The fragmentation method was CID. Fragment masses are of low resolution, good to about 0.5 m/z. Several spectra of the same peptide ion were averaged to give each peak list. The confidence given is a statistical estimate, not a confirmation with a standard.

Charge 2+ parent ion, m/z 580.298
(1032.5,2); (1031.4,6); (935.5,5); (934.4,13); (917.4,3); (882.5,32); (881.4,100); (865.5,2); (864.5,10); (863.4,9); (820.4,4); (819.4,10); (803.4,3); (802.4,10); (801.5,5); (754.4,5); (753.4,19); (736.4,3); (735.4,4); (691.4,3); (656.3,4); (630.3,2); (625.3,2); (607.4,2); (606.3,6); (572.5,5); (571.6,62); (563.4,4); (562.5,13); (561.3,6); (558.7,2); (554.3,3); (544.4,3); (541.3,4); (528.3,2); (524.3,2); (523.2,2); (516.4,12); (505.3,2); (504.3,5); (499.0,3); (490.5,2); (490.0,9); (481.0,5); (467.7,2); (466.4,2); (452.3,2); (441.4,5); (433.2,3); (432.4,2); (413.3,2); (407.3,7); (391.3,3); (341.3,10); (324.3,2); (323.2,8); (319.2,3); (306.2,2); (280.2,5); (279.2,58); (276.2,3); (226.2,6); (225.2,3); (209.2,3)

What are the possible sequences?
KPDQHFKPY
How sure: 0.99

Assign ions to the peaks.
b7 (881.4), p-18(2+) (571.6), y2 (279.2), b7 iso1 (882.5), b6 (753.4), y7 (934.4), y8(2+) (516.4), y6 (819.4), b7-17 (864.5), b3 (341.3), y6-17 (802.4), b7-18 (863.4), b8(2+) (490.0), b3-18 (323.2), y3 (407.3), b5 (606.3), y8 (1031.4), b2 (226.2), b6 iso1 (754.4), y7 iso1 (935.5), y6 iso1 (820.4), b6-18 (735.4), y4 (554.3), y6-17 iso1 (803.4), b2-17 (209.2), y7-17 (917.4), y5 (691.4), y8 iso1 (1032.5), b7-17 iso1 (865.5), b5 iso1 (607.4)

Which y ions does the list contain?
y2, y3, y4, y5, y6, y7 and y8.

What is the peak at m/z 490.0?
m/z 490.0 is due to b8(2+), that is, the first 8 residues (KPDQHFKP), charge 2+.